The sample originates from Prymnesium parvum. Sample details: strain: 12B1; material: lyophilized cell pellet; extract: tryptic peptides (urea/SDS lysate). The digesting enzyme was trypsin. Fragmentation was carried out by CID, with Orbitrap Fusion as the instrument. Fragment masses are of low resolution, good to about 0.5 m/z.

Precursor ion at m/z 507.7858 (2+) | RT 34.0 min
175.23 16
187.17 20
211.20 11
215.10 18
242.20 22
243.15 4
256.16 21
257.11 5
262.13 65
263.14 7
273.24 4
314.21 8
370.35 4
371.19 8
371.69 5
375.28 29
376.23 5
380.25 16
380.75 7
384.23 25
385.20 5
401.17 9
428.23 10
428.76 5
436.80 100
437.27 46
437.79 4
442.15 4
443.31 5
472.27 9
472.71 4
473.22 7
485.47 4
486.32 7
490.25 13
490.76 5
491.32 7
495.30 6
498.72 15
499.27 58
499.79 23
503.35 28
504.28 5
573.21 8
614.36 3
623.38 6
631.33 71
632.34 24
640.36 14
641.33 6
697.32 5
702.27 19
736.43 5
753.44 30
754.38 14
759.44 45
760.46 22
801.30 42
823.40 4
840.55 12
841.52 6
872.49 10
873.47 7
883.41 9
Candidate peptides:
1) AALQQQLSR	secure
Theoretical neutral mass: 1013.5618 Da
Error: -4.7 ppm
Share of listed intensity explained: 65%
Backbone bonds with an ion: 8 of 8
Protein's organism: Prymnesium parvum
Stretches of unproven order: none
Peak labels:
mz,ion
175.23,y1 +R
262.13,y2 +S
375.28,y3 +L
503.35,y4 +Q
631.33,y5 +Q
759.44,y6 +Q
380.25,y6++
872.49,y7 +L
436.80,y7++
472.27,y8++ +A
256.16,b3 +AAL
384.23,b4 +Q
640.36,b6 +QQ
753.44,b7 +L
840.55,b8 +S
486.32,y4-NH3
614.36,y5-NH3
495.30,b5-NH3
623.38,b6-NH3
736.43,b7-NH3
823.40,b8-NH3
499.27,parent-H2O++
376.23,y3 isotope
385.20,b4 isotope
504.28,y4 isotope
632.34,y5 isotope
641.33,b6 isotope
754.38,b7 isotope
760.46,y6 isotope
841.52,b8 isotope
873.47,y7 isotope